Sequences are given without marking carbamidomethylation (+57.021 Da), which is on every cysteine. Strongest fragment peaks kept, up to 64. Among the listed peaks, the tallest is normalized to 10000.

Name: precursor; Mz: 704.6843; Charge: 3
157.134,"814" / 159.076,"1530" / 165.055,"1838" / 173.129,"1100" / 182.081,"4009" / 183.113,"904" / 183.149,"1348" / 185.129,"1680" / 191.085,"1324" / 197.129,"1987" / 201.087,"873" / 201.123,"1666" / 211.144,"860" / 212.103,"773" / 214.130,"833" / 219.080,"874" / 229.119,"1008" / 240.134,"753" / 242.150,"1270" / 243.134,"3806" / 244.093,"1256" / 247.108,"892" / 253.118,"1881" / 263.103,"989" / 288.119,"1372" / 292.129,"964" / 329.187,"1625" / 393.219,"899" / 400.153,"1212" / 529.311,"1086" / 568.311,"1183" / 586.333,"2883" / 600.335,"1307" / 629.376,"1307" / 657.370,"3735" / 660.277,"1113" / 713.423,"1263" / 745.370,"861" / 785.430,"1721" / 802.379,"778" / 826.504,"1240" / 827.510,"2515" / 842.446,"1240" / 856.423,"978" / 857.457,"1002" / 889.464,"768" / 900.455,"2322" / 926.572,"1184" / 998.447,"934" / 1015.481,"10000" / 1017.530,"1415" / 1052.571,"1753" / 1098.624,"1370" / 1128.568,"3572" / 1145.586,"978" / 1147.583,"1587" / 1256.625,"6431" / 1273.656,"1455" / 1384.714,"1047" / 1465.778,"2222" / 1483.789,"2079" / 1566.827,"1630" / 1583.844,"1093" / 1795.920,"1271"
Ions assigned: internal TG (159.076), internal VT-CO (173.129), y(1)+ (182.081), internal VT-H2O (183.113), internal M[Oxidation]A-CO (191.085), internal VT (201.123), b(2)+ (214.130), internal M[Oxidation]A (219.080), internal DL (229.119), internal LQ (242.150), internal QD (244.093), y(2)+ (253.118), b(7)++ (329.187), b(8)++ (393.219), y(3)+ (400.153), b(5)+ (529.311), b(6)+ (586.333), a(7)+ (629.376), b(7)+ (657.370), b(8)+ (785.430), y(7)+ (856.423), b(9)+ (900.455), b(10)-NH3+ (998.447), b(10)+ (1015.481), b(11)+ (1128.568), b(12)+ (1256.625), b(13)+ (1384.714), b(14)-H2O+ (1465.778), b(14)+ (1483.789), b(15)-H2O+ (1566.827)
Interpretation: GRITTGAQDDLQKVTQM[Oxidation]AY
Probability: 99%
Elemental formula: C88H146N26O32S; Monoisotopic mass: 2111.0317 Da; Mass error: -0.3 ppm; Order not fixed by the main ion series: G1-R2, I3-T5, T15-Q16

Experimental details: This one is from Caenorhabditis elegans. Experimental condition: strain: syp-4::ha(ie29); gfp::cosa-1(meIs8); genotype: HA-tagged SYP-4, GFP-tagged COSA-1; material: meiotic nuclei from germline; time: young adult (48 hours after L1); medium: peptone-enriched nematode growth medium with E. coli OP50; treatment: bait: anti-HA antibody (SYP-4::HA); extract: anti-HA immunoprecipitation, in-gel digestion. Peptides were generated by digestion with chymotrypsin.